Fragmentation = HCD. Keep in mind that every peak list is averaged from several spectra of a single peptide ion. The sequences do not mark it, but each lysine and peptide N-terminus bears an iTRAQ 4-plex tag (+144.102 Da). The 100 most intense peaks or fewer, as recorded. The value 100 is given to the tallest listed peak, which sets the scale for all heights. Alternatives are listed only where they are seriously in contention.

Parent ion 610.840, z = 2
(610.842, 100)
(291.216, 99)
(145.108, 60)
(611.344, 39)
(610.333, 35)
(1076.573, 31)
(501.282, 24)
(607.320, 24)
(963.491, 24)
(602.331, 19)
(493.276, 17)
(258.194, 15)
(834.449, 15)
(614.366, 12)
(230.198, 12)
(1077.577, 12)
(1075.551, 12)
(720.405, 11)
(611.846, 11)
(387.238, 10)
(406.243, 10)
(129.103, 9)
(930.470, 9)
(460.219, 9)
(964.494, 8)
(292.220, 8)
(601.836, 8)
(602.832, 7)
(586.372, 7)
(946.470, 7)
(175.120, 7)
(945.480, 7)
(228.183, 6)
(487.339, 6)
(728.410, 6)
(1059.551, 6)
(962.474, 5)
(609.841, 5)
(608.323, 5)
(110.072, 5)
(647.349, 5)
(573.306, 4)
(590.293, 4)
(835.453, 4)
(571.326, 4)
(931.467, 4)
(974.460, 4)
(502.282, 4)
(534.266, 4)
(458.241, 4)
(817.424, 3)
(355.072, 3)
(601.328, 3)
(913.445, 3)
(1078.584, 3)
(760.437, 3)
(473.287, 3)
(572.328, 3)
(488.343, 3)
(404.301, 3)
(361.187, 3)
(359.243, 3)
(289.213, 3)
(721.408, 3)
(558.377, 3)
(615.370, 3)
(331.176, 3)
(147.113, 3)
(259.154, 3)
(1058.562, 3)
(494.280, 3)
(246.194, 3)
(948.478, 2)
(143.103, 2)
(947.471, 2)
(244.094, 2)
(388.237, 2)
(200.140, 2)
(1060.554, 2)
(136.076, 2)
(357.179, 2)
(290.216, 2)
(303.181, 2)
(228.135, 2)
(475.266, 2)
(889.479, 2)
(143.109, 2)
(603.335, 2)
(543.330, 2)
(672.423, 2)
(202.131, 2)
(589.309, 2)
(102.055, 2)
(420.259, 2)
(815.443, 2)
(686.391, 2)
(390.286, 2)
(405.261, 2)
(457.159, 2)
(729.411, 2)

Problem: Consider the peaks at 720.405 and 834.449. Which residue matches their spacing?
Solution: The two peaks differ by 114.044; this matches asparagine (N), residue mass 114.043.

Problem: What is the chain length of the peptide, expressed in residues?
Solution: 8 amino acid residues.

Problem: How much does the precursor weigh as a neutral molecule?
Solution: Using (m/z − 1.00728) × 2, the mass is 1219.665 Da.

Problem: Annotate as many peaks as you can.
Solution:
y1 291.22
y2 406.24
y3 493.28
y5 720.41
y6 834.45
y7 963.49
b1 258.19
b2 387.24
b3 501.28
b5 728.41
b6 815.44
b7 930.47
y2-H2O 388.24
y3-H2O 475.27
y6-NH3 817.42
y7-H2O 945.48
y7-NH3 946.47
b7-NH3 913.45
a1 230.20
a2 359.24
a3 473.29
parent-H2O++ 601.84
parent-NH3++ 602.33
parent++ 610.84
int. VQ-CO 200.14
int. VQ 228.14
int. EN 244.09
imm. E 102.06
cleaved tag 145.11
y1 isotope 292.22
y3 isotope 494.28
b3 isotope 502.28
parent-NH3++ isotope 602.83
parent-NH3++ 2nd isotope 603.34
parent++ isotope 611.34
parent++ 2nd isotope 611.85
y5 isotope 721.41
b5 isotope 729.41
y6 isotope 835.45
b7 isotope 931.47
y7-NH3 isotope 947.47
y7-NH3 2nd isotope 948.48
y7 isotope 964.49

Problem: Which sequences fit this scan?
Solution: IENVQSDK
Confidence: secure, 99%
Alternative assignments: none